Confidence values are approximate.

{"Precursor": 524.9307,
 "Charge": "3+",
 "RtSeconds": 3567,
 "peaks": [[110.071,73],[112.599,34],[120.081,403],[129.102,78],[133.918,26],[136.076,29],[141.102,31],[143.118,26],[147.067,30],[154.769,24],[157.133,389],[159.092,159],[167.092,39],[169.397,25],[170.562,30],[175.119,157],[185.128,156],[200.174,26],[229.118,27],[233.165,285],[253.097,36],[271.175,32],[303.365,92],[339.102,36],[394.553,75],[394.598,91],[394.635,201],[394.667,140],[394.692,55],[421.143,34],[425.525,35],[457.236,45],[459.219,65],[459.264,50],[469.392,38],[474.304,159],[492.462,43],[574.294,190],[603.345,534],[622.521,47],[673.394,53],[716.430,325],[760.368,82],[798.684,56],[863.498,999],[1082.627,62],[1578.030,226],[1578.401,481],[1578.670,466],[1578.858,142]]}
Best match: TQNIVEQWDNLGR (90%)
Explained intensity: 10% | Cleavages seen: 5 of 12 | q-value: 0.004
Explained peaks:
159.092: imm W
175.119: y1
457.236: b4
459.264: y4
574.294: y5
760.368: y6
Looks chimeric with: AIFIESVIR (2+), giving b2 185.128, y4 474.304, y5 603.345, y6 716.430, y7 863.498

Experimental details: The sample was prepared from Schistosoma mansoni. The sample: material: esophageal fragment of adult worm; time: adult, 45 days after mouse infection. Proteins were subjected to digestion with trypsin. The peptides were measured on Q Exactive HF.